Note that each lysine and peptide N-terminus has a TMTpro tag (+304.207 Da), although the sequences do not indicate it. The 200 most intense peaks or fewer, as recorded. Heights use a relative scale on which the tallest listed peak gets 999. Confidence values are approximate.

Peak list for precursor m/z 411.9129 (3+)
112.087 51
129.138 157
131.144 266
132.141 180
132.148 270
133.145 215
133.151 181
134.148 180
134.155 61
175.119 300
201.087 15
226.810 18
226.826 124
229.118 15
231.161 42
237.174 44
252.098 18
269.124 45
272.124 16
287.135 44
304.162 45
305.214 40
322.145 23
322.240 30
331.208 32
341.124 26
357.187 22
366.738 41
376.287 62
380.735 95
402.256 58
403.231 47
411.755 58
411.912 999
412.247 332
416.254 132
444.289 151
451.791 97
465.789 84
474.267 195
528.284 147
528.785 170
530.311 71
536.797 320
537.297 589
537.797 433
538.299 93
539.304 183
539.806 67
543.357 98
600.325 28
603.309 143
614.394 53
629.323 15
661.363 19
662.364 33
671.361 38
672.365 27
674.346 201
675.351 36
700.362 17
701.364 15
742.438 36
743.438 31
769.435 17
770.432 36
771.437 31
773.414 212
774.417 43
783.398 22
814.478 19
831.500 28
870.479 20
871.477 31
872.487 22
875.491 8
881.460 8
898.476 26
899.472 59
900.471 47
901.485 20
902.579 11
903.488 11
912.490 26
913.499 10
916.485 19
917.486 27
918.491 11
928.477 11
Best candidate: RVAEAVER
Estimated probability: 0.99
Modified residues: only the fixed ones | Chemical formula: C46[13C]7H93N15[15N]2O16 | Theoretical neutral mass: 1232.7162 Da | Intensity explained: 57% | Cleavages seen: 7 of 7 | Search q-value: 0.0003 | Observed mass: 1232.717 Da | Residues whose order the peaks leave open: none
Peak assignments:
112.087 → Imm-R-NH3
129.138 → reporter ion
131.144 → reporter ion
132.141 → reporter ion
132.148 → reporter ion
133.145 → reporter ion
133.151 → reporter ion
134.148 → reporter ion
134.155 → reporter ion
175.119 → y1+
231.161 → b1++
272.124 → int(AEA)
287.135 → y2-NH3+
304.162 → y2+
305.214 → whole tag
380.735 → b4++
403.231 → y3+
411.912 → parent+++
412.247 → parent+++ isotope
416.254 → b5++
465.789 → b6++
474.267 → y4+
530.311 → b7++
543.357 → b2-NH3+
603.309 → y5+
614.394 → b3-NH3+
674.346 → y6+
675.351 → y6+ isotope
773.414 → y7+
774.417 → y7+ isotope
814.478 → b5-NH3+
831.500 → b5+

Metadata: The protease used was trypsin. Acquired on Orbitrap Fusion Lumos.